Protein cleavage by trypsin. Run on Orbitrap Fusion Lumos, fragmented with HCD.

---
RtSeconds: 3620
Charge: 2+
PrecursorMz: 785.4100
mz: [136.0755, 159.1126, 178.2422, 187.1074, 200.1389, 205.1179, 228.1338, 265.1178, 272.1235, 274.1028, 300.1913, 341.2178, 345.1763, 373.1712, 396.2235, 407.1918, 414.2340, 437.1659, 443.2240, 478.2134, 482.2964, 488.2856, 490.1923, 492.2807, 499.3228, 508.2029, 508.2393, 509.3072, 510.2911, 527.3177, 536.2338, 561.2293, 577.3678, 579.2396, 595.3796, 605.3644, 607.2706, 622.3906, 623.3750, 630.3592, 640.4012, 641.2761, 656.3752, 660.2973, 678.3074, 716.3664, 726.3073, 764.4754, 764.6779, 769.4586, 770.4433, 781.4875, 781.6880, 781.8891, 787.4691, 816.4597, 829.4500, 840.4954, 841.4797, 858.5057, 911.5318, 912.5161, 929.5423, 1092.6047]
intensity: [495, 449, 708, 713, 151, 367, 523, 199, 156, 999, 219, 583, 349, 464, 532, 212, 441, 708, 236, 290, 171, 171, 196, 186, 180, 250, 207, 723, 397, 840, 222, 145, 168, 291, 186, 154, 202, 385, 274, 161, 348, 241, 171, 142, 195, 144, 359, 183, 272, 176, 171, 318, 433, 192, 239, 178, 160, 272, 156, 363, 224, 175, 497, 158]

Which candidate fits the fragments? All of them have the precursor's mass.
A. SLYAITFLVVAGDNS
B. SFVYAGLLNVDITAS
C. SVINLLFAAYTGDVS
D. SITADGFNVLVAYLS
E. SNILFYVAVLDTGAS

Selected: C, SVINLLFAAYTGDVS. How many b and y ions does each candidate match? 0 for A, 0 for B, 12 for C, 0 for D and 0 for E.

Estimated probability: 0.99
Interpreted peaks:
* 205.1179 = y2
* 478.2134 = y5
* 641.2761 = y6
* 187.1074 = b2
* 300.1913 = b3
* 414.2340 = b4
* 527.3177 = b5
* 640.4012 = b6
* 787.4691 = b7
* 858.5057 = b8
* 929.5423 = b9
* 1092.6047 = b10
* 396.2235 = b4-H2O
* 509.3072 = b5-H2O
* 510.2911 = b5-NH3
* 622.3906 = b6-H2O
* 623.3750 = b6-NH3
* 769.4586 = b7-H2O
* 770.4433 = b7-NH3
* 840.4954 = b8-H2O
* 841.4797 = b8-NH3
* 911.5318 = b9-H2O
* 912.5161 = b9-NH3
* 159.1126 = a2
* 499.3228 = a5
* 200.1389 = int. IN-CO
* 228.1338 = int. IN
* 265.1178 = int. YT
* 272.1235 = int. GDV
* 274.1028 = int. TGD
* 341.2178 = int. INL
* 373.1712 = int. TGDV
* 407.1918 = int. AAYT
* 437.1659 = int. YTGD
* 488.2856 = int. NLLF
* 136.0755 = immonium Y